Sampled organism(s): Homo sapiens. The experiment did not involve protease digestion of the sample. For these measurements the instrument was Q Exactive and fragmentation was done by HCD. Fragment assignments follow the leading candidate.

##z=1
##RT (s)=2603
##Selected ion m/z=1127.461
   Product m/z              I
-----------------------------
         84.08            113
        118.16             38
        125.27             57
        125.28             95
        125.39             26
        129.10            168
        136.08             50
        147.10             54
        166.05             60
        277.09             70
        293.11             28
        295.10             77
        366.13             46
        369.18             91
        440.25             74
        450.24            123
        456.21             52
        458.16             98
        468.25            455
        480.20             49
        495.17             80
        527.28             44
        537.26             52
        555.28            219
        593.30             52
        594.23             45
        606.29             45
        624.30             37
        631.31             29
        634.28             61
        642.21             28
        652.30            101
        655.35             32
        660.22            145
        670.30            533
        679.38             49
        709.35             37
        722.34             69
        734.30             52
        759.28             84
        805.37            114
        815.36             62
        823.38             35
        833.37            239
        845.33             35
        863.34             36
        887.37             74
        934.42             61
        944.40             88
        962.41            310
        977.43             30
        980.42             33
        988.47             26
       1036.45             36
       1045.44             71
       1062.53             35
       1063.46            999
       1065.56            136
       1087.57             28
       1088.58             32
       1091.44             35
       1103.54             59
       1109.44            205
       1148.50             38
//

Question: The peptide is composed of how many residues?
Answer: Residues: 9.

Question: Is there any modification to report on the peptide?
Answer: Yes, this peptide has cyclisation to pyroglutamate on the N-terminus and oxidation on M9.

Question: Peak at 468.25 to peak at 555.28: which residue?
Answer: The two peaks differ by 87.03; this matches serine (S), residue mass 87.03.

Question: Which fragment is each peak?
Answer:
mz,ion
1063.46,precursor-CH4SO
670.30,b6
468.25,b4
962.41,b8
833.37,b7
555.28,b5
1109.44,precursor-H2O
660.22,y5
450.24,b4-H2O
805.37,a7
84.08,imm. K-NH3
652.30,b6-H2O
458.16,y3
369.18,b3
944.40,b8-H2O
759.28,y6
495.17,int. SDYE
295.10,y2
440.25,a4
277.09,y2-H2O
815.36,b7-H2O
934.42,a8
166.05,y1
537.26,b5-H2O
136.08,imm. Y
366.13,int. SDY
527.28,a5
823.38,y7-CH4SO
293.11,int. YE
642.21,y5-H2O

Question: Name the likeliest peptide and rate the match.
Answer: (-17.03)-QEKVSDYEM(+15.99) (99%)